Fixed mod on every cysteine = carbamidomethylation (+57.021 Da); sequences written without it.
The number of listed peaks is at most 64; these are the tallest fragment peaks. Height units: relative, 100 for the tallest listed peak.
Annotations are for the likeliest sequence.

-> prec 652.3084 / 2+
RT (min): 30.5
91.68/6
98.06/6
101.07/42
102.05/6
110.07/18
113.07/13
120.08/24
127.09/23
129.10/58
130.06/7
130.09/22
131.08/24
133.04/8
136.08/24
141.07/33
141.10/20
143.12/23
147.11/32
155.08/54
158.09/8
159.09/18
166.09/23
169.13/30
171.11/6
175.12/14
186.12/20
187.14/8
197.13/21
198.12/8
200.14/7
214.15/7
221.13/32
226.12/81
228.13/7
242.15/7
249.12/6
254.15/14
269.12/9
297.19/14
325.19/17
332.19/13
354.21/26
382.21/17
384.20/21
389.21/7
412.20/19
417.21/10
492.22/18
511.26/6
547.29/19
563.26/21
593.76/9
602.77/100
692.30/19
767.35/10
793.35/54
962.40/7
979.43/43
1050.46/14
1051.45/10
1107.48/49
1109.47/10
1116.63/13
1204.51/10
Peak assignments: {"147.11": "y1", "332.19": "y3", "492.22": "y4", "563.26": "y5", "692.30": "y6", "793.35": "y7", "979.43": "y8", "1050.46": "y9", "1107.48": "y10", "602.77": "y11^2", "197.13": "b2", "254.15": "b3", "325.19": "b4", "511.26": "b5", "129.10": "y1-H2O", "130.09": "y1-NH3", "962.40": "y8-NH3", "593.76": "y11-H2O^2", "169.13": "a2", "297.19": "a4", "226.12": "int PGA", "412.20": "int PGAW", "101.07": "immonium Q", "102.05": "immonium E", "133.04": "immonium C(cam)", "159.09": "immonium W"}
Possible identities:
#1 VPGAWTEACGQK (firm)
Mods: only the fixed ones
Precursor error: -0.3 ppm
Share of listed intensity explained: 55%
Bond coverage: 10 of 11
Observed mass: 1302.602 Da

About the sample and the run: Conditions of this sample: material: liver. Proteins were digested with trypsin. The spectra were recorded with HCD fragmentation.